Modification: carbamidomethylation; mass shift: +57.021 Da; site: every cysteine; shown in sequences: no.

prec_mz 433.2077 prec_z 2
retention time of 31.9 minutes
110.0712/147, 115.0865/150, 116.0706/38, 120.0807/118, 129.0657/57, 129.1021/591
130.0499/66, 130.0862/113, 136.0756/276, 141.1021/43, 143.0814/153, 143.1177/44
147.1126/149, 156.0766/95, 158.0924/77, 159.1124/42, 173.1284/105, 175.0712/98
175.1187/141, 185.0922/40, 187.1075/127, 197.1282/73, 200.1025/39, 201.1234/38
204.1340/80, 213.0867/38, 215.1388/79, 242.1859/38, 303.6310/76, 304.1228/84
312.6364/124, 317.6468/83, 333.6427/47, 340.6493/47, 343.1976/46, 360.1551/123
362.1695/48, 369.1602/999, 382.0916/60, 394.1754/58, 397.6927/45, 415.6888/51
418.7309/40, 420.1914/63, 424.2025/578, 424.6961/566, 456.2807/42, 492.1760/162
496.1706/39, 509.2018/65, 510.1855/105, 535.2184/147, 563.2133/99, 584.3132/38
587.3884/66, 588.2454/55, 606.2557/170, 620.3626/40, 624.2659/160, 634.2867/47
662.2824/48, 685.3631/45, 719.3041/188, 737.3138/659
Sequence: AAVPDAVGK, carrying a calcium ion in place of two protons (+37.947 Da) at an undetermined site
Match probability: 90%
Annotation: 115.0865 [a2]; 129.1021 [y1-H2O]; 130.0862 [y1-NH3]; 143.0814 [b2]; 147.1126 [y1]; 187.1075 [y2-NH3]; 204.1340 [y2]; 303.6310 [y6-H2O^2]; 304.1228 [y6-NH3^2]; 312.6364 [y6^2]; 362.1695 [y7^2]; 397.6927 [y8^2]; 424.2025 [precursor-H2O^2]; 424.6961 [precursor-NH3^2]; 492.1760 [b5]; 509.2018 [y5-H2O]; 510.1855 [y5-NH3]; 535.2184 [a6]; 563.2133 [b6]; 606.2557 [y6-H2O]; 624.2659 [y6]; 634.2867 [a7]; 662.2824 [b7]; 719.3041 [b8]

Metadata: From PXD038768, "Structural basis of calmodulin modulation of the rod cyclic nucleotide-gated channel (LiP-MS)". The origin of the sample is Bos taurus. Limited proteolysis coupled to mass spectrometry (LiP-MS) was used to map structural changes in the rod cyclic nucleotide-gated channel when it binds calmodulin, directly in native bovine rod outer segment membranes. Membrane suspensions were incubated with increasing amounts of calmodulin (0-3 ug) and briefly digested with proteinase K (LiP), or mock-treated with water as trypsin-only controls, in quadruplicates. Recorded for this sample: material: rod outer segment membranes. The enzyme used for digestion was trypsin. The spectra come from Orbitrap Exploris 480, and fragmentation was by HCD.